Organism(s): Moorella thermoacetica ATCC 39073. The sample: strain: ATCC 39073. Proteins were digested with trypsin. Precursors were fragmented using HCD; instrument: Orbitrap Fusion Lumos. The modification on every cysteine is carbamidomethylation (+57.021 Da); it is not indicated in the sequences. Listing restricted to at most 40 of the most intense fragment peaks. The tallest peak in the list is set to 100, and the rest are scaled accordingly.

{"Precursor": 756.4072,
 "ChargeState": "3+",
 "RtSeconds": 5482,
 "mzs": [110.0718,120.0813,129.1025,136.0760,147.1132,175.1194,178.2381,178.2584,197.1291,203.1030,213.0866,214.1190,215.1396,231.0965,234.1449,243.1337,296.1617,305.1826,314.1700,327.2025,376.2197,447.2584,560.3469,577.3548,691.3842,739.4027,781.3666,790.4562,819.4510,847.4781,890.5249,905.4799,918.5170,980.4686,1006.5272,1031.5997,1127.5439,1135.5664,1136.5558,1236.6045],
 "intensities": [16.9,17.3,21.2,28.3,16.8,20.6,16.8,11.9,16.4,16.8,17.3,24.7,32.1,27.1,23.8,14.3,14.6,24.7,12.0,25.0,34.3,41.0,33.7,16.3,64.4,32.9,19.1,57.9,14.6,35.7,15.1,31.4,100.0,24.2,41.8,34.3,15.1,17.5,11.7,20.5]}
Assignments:
147.1132	y1+
234.1449	y2+
305.1826	y3+
376.2197	y4+
447.2584	y5+
560.3469	y6+
905.4799	y9+
1006.5272	y10+
1135.5664	y11+
1236.6045	y12+
214.1190	b2+
327.2025	b3+
691.3842	b7+
790.4562	b8+
847.4781	b9+
918.5170	b10+
1031.5997	b11+
129.1025	y1-H2O+
890.5249	a10+
197.1291	int IT-H2O
203.1030	int TE-CO
213.0866	int TE-H2O
215.1396	int IT
231.0965	int TE
110.0718	imm. H
Candidates, best first:
#1 VNLLHGGVGAITETDVMLAAASK: 0.99
Calculated monoisotopic mass: 2266.1991 Da
Mass error: +0.3 ppm
Order not fixed by the main ion series: V1-N2, L4-G7, D15-M17